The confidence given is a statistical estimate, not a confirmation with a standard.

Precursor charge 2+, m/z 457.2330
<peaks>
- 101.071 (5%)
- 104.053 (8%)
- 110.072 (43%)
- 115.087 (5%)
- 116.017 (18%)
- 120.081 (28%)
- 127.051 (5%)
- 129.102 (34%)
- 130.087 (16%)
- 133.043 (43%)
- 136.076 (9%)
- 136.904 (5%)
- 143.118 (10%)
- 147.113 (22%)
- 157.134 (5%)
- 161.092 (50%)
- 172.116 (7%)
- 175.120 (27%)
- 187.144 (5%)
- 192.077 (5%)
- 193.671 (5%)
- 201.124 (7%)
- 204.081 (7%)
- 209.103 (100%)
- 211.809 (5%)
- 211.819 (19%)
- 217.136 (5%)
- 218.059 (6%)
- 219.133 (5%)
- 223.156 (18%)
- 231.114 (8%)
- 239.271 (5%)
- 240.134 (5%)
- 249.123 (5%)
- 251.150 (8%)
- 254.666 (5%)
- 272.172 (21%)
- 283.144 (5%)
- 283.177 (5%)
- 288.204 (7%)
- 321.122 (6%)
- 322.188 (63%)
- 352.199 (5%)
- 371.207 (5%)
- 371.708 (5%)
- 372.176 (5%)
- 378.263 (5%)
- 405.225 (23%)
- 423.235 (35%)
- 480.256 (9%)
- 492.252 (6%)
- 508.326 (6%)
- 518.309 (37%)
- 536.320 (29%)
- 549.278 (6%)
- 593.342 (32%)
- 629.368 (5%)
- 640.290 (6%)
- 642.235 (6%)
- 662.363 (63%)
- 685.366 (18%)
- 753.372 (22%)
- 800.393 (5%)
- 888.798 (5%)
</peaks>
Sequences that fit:
1. AHITLGC[Carbamidomethyl]AA | very high
Modified residues: carbamidomethylation on C7
Molecular formula: C38H64N12O12S
Calculated monoisotopic mass: 912.4487 Da
Mass error: +3.0 ppm
Intensity explained: 52%
Bond coverage: 6 of 8
Observed mass: 912.451 Da
Termini: one end was not made by the enzyme
Peak annotations: 161.092 [y2], 321.122 [y3], 209.103 [b2], 322.188 [b3], 423.235 [b4], 536.320 [b5], 593.342 [b6], 753.372 [b7], 405.225 [b4-H2O], 518.309 [b5-H2O], 508.326 [a5], 218.059 [internal GC[Carbamidomethyl]], 223.156 [internal HI-CO], 251.150 [internal HI], 352.199 [internal HIT], 110.072 [imm(H)], 133.043 [imm(C(cam))]

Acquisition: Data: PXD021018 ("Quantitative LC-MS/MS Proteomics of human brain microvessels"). This one is from Homo sapiens. Sample details: material: brain microvessels; extract: tryptic peptides (FASP). Proteins were proteolysed with trypsin. Fragmentation by HCD; spectra measured on Q Exactive HF.